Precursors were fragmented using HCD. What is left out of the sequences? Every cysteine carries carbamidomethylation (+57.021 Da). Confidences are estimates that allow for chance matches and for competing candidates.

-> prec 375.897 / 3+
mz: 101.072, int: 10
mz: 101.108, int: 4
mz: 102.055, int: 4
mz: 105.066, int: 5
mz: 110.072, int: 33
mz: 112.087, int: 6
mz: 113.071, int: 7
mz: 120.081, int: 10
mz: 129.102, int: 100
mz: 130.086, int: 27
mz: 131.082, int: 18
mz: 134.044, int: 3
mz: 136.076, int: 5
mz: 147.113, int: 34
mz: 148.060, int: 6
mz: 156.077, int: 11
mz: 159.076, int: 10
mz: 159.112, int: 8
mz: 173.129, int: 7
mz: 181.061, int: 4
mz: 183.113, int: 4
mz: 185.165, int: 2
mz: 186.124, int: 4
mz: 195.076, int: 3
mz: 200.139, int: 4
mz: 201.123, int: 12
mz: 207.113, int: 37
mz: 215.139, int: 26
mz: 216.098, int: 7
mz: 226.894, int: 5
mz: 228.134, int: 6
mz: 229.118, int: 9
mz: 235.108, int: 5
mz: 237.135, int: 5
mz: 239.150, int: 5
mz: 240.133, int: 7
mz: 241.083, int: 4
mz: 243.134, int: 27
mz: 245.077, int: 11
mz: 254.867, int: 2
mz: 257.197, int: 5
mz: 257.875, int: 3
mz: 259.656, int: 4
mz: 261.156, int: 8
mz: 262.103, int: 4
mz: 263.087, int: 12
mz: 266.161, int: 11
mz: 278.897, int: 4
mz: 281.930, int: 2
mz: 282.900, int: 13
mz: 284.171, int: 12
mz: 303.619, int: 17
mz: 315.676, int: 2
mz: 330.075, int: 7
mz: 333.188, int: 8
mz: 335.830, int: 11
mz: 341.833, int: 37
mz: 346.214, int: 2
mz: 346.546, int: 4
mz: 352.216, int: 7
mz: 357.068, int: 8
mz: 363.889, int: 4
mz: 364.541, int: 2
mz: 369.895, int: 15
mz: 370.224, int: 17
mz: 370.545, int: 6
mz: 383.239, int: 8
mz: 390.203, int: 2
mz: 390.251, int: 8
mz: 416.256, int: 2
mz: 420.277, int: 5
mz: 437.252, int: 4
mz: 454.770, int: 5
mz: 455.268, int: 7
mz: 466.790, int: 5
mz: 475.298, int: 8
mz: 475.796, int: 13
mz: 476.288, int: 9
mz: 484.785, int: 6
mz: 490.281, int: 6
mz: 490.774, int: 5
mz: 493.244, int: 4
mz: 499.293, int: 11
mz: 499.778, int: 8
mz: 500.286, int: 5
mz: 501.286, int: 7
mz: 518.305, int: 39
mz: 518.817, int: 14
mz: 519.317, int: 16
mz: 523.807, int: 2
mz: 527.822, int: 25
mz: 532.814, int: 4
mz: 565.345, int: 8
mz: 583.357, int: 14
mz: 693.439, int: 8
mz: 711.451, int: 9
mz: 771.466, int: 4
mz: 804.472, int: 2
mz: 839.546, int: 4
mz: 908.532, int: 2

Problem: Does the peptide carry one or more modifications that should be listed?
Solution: Nope.

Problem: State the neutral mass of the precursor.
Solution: 1124.669 Da, which is the difference m/z − 1.00728 multiplied by 3.

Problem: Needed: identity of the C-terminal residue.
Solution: Lysine [K].

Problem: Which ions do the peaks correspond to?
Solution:
101.072	immonium Q
101.108	immonium K
110.072	immonium H
129.102	y1-H2O
130.086	y1-NH3
131.082	a2
147.113	y1
159.076	b2
266.161	y2-H2O
284.171	y2
352.216	y9^3+
369.895	precursor-H2O^3+
370.224	precursor-NH3^3+
383.239	y3
420.277	y7^2+
437.252	internal SLVH
475.298	y8-H2O^2+
475.796	y8-NH3^2+
518.817	y9-H2O^2+
519.317	y9-H2O^2+ isotope
527.822	y9^2+
565.345	y5-H2O
583.357	y5
693.439	y6-H2O
711.451	y6
839.546	y7

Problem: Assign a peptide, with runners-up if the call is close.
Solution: ASQKKSLVHK
P(correct): 0.99
Close rivals: none close